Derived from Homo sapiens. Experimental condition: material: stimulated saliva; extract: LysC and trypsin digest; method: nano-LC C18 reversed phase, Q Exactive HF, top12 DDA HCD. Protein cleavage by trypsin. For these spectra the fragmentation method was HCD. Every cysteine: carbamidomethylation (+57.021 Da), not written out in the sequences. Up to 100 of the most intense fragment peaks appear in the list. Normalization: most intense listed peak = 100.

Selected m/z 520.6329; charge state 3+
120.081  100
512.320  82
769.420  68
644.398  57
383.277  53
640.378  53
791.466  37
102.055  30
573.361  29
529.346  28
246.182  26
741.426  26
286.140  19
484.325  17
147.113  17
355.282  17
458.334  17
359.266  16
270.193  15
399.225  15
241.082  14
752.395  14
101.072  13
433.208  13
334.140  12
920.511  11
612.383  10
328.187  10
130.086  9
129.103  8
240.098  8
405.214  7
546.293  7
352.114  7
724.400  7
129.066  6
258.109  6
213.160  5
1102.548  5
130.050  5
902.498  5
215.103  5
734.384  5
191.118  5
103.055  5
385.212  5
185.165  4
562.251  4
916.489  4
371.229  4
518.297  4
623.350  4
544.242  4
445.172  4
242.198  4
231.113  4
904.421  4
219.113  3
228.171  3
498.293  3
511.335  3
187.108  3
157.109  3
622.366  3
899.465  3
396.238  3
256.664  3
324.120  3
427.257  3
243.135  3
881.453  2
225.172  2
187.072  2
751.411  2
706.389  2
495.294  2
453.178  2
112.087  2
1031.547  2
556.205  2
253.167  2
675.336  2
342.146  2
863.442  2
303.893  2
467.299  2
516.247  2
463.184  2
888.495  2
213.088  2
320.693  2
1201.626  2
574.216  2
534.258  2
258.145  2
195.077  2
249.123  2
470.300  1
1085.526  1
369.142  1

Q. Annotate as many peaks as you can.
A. y1 147.113, y2 246.182, y3 359.266, y4 458.334, y5 573.361, y6 644.398, y7 791.466, y7^2 396.238, y8 920.511, b2 270.193, b3 383.277, b4 512.320, b4^2 256.664, b5 640.378, b5^2 320.693, b6 769.420, b6^2 385.212, b7 916.489, b9 1102.548, b10 1201.626, y1-18 129.103, y1-17 130.086, y2-18 228.171, y8-18 902.498, y9-17 1031.547, b2-17 253.167, b4-17 495.294, b5-18 622.366, b5-17 623.350, b6-18 751.411, b6-17 752.395, b7-17 899.465, b9-17 1085.526, a2 242.198, a3 355.282, a4 484.325, a5 612.383, a6 741.426, a7 888.495, int(VI-28) 185.165, int(AD) 187.072, int(DV-28) 187.108, int(FA-28) 191.118, int(VI) 213.160, int(DV) 215.103, int(FA) 219.113, int(EQ-18) 240.098, int(LE) 243.135, int(EQ) 258.109, int(ADV) 286.140, int(DVI) 328.187, int(FAD) 334.140, int(ADVI) 399.225, int(DVIV) 427.257, int(FADV) 433.208, int(EFAD) 463.184, immonium Q 101.072, immonium E 102.055, immonium R-17 112.087, immonium F 120.081

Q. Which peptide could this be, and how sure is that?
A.
  RLLEQEFADVIVK [almost certain, 99%]

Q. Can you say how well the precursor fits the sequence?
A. Using the theoretical m/z of 520.6312, one obtains an error of +3.2 ppm.

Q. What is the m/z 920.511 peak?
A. m/z 920.511 is assigned as y8, that is, the last 8 residues (EFADVIVK), charge 1+.

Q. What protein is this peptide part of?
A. Cornulin (CRNN, Q9UBG3), residues 35 to 47.

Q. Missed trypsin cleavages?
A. 1 missed: after R1.